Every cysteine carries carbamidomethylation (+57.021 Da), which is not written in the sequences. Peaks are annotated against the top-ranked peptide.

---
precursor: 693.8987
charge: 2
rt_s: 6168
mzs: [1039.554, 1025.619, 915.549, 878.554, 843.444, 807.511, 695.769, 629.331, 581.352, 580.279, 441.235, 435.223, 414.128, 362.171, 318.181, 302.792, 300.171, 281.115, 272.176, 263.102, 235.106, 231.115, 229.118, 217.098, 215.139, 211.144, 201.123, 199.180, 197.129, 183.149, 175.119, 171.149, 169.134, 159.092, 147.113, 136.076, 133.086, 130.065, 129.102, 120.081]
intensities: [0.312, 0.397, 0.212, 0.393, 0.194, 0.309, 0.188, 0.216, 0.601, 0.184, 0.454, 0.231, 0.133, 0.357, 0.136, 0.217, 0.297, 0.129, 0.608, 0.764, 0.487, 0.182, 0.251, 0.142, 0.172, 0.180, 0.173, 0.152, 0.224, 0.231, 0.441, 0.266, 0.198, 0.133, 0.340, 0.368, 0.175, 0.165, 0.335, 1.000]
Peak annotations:
y1 +R	175.119
y5	581.352
y7 +LL	807.511
y8 +A	878.554
y9 +F	1025.619
b2 +DF	263.102
b3 +V	362.171
b5 +FA	580.279
a2	235.106
internal VFA	318.181
imm F	120.081
Candidate: DFVFALLGLVHR
Reliability: 0.99
Modified residues: none
Calculated mass: 1385.7820 Da
Precursor error: +0.6 ppm
Intensity explained: 42%
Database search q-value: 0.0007
Organism: Mus musculus
Observed mass: 1385.783 Da

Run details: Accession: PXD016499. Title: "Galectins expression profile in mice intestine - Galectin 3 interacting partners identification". The sample analysed here came from Mus musculus. Recorded for this sample: strain: C57BL/6; material: jejunum enterocytes. Enzyme used for proteolysis: trypsin. The fragmentation method was HCD.